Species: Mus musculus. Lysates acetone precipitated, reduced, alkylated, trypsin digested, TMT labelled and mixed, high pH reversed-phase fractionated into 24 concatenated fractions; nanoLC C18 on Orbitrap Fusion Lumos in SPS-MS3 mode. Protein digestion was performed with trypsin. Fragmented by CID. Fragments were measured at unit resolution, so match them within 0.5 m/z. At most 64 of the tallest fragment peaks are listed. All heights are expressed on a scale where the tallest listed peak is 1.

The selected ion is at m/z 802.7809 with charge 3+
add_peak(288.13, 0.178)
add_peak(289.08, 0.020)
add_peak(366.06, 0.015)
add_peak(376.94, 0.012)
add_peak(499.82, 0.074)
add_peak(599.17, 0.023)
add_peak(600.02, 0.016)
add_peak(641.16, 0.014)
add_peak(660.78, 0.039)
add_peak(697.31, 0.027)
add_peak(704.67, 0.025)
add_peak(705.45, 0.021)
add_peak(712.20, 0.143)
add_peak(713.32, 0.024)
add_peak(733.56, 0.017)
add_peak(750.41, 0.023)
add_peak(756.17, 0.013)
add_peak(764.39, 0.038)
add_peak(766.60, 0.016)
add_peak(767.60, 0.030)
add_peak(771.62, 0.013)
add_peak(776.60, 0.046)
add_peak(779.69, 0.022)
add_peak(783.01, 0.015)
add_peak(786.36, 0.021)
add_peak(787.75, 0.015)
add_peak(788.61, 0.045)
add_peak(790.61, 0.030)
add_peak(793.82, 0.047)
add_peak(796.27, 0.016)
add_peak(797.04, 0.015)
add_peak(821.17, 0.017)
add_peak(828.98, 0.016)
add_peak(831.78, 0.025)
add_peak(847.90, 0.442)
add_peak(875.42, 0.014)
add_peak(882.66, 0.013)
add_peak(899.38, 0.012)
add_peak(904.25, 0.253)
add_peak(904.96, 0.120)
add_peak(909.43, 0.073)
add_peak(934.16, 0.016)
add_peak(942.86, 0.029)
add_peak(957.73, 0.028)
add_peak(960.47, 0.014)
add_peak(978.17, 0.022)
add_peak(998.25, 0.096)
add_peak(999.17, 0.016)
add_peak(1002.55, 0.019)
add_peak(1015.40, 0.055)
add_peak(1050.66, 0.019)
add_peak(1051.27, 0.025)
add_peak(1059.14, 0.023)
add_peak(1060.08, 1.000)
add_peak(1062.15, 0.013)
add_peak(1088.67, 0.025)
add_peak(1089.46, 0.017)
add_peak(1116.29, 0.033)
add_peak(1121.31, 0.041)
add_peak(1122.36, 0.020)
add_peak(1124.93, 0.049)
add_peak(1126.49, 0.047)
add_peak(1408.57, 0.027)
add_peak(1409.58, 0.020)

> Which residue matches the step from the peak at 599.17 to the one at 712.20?
Delta = 113.03; match: leucine or isoleucine (L/I) (residue mass 113.08).

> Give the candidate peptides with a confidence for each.
[TMT6plex]-FYTK[TMT6plex]PPQC[Carbamidomethyl]VDIPVDLR
Certainty: confident

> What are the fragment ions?
288.13: y2, 499.82: b4++, 599.17: y5, 660.78: b7++, 704.67: y12++, 712.20: y6, 713.32: y6 iso1, 790.61: b9++, 847.90: b10++, 904.25: b11++, 909.43: y8-NH3, 998.25: b4, 999.17: b4 iso1, 1015.40: y15++, 1060.08: b14++, 1408.57: y12, 1409.58: y12 iso1